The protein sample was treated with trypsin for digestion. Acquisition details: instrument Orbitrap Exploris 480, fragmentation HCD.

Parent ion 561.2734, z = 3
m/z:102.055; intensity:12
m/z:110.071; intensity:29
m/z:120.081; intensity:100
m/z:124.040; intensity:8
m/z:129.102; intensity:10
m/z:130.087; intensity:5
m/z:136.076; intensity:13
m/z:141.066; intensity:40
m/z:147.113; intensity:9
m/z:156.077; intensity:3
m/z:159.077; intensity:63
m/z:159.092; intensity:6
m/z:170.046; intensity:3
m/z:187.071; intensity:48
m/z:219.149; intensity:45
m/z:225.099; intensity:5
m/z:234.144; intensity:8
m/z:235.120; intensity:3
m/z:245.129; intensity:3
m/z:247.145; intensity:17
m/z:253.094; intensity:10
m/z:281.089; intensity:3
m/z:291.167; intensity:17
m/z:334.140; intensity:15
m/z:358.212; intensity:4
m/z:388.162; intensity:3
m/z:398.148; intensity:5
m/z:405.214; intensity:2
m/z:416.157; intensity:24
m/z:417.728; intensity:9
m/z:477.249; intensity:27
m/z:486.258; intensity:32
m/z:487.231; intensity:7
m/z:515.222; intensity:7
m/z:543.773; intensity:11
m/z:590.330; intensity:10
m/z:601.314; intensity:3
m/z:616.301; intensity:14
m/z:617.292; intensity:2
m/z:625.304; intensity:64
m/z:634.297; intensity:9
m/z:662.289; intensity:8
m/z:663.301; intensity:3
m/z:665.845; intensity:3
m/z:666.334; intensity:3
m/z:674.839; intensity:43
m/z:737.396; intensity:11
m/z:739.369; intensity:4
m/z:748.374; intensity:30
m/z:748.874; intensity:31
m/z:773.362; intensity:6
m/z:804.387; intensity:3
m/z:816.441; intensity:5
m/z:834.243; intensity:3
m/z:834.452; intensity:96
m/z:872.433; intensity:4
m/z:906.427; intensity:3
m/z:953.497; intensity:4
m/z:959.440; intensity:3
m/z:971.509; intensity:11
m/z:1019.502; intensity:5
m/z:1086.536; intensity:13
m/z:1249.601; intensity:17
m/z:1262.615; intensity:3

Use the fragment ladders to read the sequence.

The precursor at m/z 561.2734 with charge 3+ has a neutral mass of 1680.798 Da.

We read the y series from the C-terminus, starting from water plus a proton (19.018):
y1 147.113: +128.095 = K
y2 234.144: +87.031 = S
y3 291.167: +57.023 = G
y4 477.249: +186.082 = W
y5 590.330: +113.081 = L/I
y6 737.396: +147.066 = F
y7 834.452: +97.056 = P
y8 971.509: +137.057 = H
y9 1086.536: +115.027 = D
y10 1249.601: +163.065 = Y
How far from the last y ion to MH+? 432.20 = a gap of unknown composition

Start at 1.007 (a proton) and follow the b series from the N-terminus:
b ion 187.071: +186.064 = a gap consistent with W, or A + D, or E + G
b ion 334.140: +147.069 = F

Joining the ladders at b 334.140 and y 1249.601: 99.07 = V

Partial sequence: <186.064>FVYDHPFLWGSK. L is written for L/I.

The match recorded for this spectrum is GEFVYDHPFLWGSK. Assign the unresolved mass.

- GE: calculated 186.064, observed 186.064
Total: 1680.794 Da calculated, 1680.798 Da from the precursor.

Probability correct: 99%
Marked peaks:
102.055  imm. E
110.071  imm. H
120.081  imm. F
129.102  y1-H2O
130.087  y1-NH3
136.076  imm. Y
147.113  y1
159.077  a2
159.092  imm. W
187.071  b2
219.149  internal-FV-CO
225.099  internal-DH-CO
234.144  y2
235.120  internal-HP
245.129  internal-PF
247.145  internal-FV
253.094  internal-DH
291.167  y3
334.140  b3
358.212  internal-PFL
416.157  internal-YDH
417.728  y7^2
477.249  y4
486.258  y8^2
515.222  internal-VYDH
543.773  y9^2
590.330  y5
601.314  internal-PFLWG
616.301  y10-H2O^2
625.304  y10^2
674.839  y11^2
737.396  y6
739.369  y12-H2O^2
748.374  y12^2
748.874  y12^2 isotope
804.387  y13-NH3^2
816.441  y7-H2O
834.452  y7
953.497  y8-H2O
971.509  y8
1086.536  y9
1249.601  y10